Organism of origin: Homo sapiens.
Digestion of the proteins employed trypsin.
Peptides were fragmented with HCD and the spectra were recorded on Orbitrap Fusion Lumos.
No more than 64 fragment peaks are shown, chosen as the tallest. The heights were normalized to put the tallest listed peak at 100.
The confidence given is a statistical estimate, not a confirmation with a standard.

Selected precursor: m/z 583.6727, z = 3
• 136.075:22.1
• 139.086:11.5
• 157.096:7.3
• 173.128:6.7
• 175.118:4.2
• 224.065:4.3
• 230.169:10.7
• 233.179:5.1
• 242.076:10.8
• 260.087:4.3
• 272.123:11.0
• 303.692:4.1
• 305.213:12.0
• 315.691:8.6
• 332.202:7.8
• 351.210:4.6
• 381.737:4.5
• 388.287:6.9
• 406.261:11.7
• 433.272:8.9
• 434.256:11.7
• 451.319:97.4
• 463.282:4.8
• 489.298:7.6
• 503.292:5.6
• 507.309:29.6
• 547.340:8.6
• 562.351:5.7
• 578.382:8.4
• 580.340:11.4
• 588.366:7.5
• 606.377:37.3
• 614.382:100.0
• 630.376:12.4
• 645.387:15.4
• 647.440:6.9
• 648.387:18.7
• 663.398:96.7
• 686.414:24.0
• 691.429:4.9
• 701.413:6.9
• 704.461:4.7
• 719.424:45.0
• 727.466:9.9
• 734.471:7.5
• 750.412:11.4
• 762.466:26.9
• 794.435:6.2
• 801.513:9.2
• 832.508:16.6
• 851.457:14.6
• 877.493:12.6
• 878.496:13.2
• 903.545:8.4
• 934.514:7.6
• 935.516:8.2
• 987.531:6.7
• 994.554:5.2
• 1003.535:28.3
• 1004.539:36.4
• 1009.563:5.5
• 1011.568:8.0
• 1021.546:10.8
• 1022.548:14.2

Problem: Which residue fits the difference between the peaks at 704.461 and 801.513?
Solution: Difference 97.052, in line with proline (P) (residue mass 97.053).

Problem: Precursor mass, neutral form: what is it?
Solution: In daltons, 1747.996, from (m/z − 1.00728) × 3.

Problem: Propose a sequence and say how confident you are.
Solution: [+304.2071]-QFVDGPPGPVK[+304.2071] (very likely, 90%)

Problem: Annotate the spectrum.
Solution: 451.319 is y1 | 647.440 is y3 | 704.461 is y4 | 801.513 is y5 | 433.272 is b1 | 580.340 is b2 | 794.435 is b4 | 851.457 is b5 | 305.213 is whole tag
Likely interfering peptide: [+304.2071]-TTVGVDGSLYK[+304.2071], charge 3, m/z 583.34; its peaks: 507.309 is b2 | 606.377 is b3 | 614.382 is y2 | 663.398 is b4 | 727.466 is y3 | 762.466 is b5 | 877.493 is b6 | 934.514 is b7 | 1021.546 is b8